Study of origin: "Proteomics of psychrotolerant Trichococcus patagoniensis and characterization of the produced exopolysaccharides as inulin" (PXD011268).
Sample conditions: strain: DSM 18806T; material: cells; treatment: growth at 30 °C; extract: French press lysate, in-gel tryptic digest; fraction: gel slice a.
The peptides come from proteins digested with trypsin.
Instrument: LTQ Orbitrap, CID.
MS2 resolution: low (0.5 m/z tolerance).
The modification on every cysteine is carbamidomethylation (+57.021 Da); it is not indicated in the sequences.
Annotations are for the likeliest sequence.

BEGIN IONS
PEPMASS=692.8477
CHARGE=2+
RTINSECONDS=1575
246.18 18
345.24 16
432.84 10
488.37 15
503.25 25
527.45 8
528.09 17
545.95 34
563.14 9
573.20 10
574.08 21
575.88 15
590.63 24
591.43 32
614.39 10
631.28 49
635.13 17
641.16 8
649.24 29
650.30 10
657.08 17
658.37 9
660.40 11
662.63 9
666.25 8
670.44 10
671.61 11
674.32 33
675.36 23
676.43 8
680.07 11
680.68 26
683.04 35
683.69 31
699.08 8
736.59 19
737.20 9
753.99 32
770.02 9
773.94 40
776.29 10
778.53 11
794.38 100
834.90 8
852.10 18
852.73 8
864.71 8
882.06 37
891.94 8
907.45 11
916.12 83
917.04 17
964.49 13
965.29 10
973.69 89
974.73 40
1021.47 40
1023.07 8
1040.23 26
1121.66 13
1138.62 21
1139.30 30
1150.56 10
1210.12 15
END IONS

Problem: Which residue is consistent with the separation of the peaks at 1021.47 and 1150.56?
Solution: Observed difference: 129.09. Matching residue: glutamate (E). Residue mass: 129.04.

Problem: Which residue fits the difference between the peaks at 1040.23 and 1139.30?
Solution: The interval measures 99.07 and matches valine (V), residue mass 99.07.

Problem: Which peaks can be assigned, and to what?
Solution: 246.18 = y2 | 345.24 = y3 | 503.25 = y5 | 563.14 = a5 | 573.20 = b5-H2O | 574.08 = b5-NH3 | 575.88 = y10++ | 591.43 = b5 | 631.28 = y6 | 683.69 = precursor-H2O++ | 737.20 = b6-NH3 | 776.29 = y7-H2O | 794.38 = y7 | 907.45 = y8 | 1021.47 = y9 | 1040.23 = b9 | 1139.30 = b10 | 1150.56 = y10

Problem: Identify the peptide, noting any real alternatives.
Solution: AYENLYQSAVAR
Reliability: 0.99

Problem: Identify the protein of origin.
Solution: DNA topoisomerase 3 (topB, A0A2T5ICN5), residues 152 to 163.

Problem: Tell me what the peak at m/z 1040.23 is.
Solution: It is b9 at m/z 1040.23: the first 9 residues (AYENLYQSA), charge 1+.